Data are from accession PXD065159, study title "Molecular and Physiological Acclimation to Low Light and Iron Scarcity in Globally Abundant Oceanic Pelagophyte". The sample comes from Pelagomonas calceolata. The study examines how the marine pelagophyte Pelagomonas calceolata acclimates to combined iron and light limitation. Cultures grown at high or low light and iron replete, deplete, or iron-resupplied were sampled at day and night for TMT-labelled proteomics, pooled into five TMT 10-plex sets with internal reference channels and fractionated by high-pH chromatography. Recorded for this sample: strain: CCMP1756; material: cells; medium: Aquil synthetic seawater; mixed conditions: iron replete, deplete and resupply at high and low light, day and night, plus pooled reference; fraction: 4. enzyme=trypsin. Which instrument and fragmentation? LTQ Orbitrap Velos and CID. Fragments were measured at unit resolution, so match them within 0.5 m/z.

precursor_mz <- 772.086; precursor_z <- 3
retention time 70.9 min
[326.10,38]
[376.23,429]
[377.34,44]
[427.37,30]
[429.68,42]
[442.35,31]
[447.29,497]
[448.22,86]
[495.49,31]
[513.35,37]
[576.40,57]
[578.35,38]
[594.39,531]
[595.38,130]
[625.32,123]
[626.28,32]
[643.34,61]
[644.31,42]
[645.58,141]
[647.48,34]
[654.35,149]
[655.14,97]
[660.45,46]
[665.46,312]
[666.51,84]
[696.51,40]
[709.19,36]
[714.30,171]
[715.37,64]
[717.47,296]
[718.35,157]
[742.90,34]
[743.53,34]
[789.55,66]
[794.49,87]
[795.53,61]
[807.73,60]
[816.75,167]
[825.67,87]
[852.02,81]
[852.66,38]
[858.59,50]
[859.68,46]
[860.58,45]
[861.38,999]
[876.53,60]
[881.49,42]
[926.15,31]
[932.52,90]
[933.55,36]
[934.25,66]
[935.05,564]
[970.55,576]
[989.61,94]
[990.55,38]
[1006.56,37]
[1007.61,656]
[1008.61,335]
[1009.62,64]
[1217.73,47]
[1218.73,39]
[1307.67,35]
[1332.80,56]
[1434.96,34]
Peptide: [TMT6plex]-IVAFESMPLDTSEAFAK[TMT6plex] [99%]
Formula: C100[13C]8H170N20[15N]2O31S | Calculated monoisotopic mass: 2313.2332 Da | Intensity explained: 66% | Bonds covered: 14 of 16 | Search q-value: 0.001 | Protein match: Alanine--tRNA ligase (PECAL_5P04600, A0A8J2X5F8) | Location: 813-829 | Species: Pelagomonas calceolata | Neutral mass: 2313.236 Da
Fragment ions: 376.23 -> y1 | 447.29 -> y2 | 594.39 -> y3 | 665.46 -> y4 | 794.49 -> y5 | 881.49 -> y6 | 1307.67 -> y10 | 654.35 -> y10^2+ | 442.35 -> b2 | 513.35 -> b3 | 660.45 -> b4 | 789.55 -> b5 | 876.53 -> b6 | 1007.61 -> b7 | 1217.73 -> b9 | 1332.80 -> b10 | 717.47 -> b11^2+ | 825.67 -> b13^2+ | 861.38 -> b14^2+ | 576.40 -> y3-H2O | 647.48 -> y4-H2O | 645.58 -> y10-H2O^2+ | 858.59 -> b6-H2O | 989.61 -> b7-H2O | 852.02 -> b14-H2O^2+ | 377.34 -> y1 isotope | 448.22 -> y2 isotope | 595.38 -> y3 isotope | 666.51 -> y4 isotope | 990.55 -> b7-H2O isotope | 1008.61 -> b7 isotope | 1218.73 -> b9 isotope